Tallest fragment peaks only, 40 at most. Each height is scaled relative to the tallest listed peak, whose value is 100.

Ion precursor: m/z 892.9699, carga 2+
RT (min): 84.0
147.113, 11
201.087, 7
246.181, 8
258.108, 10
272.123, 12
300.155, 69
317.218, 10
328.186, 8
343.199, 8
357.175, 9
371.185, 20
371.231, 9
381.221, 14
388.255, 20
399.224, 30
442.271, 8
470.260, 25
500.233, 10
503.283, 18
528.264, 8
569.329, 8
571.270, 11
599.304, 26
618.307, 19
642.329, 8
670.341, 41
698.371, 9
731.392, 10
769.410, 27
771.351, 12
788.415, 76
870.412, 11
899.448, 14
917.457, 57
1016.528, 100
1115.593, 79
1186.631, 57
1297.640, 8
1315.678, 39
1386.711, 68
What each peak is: 147.113 y(1) +K, 246.181 y(2) +V, 317.218 y(3) +A, 388.255 y(4) +A, 503.283 y(5) +D, 618.307 y(6) +D, 731.392 y(7) +L, 788.415 y(8) +G, 917.457 y(9) +E, 1016.528 y(10) +V, 1115.593 y(11) +V, 1186.631 y(12) +A, 1315.678 y(13) +E, 1386.711 y(14) +A, 300.155 b(3) +ADL, 399.224 b(4) +V, 470.260 b(5) +A, 599.304 b(6) +E, 670.341 b(7) +A, 769.410 b(8) +V, 371.231 y(4)-NH3, 899.448 y(9)-H2O, 201.087 AE internal, 258.108 DAA internal, 272.123 AEA internal, 328.186 DLV internal, 357.175 DAAV internal
First choice: ADLVAEAVVEGLDDAAVK, 99%
Modifications: none; Formula: C77H129N19O29; Calculated mass: 1783.9204 Da; Precursor error: +2.7 ppm; Bonds covered: 15 of 17; Protein's organism: Sordaria macrospora; Residues whose order the peaks leave open: A1-L3

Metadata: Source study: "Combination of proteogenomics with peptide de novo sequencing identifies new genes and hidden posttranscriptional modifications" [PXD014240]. The sample is from Sordaria macrospora. The sample: strain: R19027 (wild type); genotype: wild type; genome: PRJNA391581; material: mycelium; time: 7 days; medium: BMM liquid medium; method: trypsin digestion, pH 8. Proteolysis was carried out with trypsin.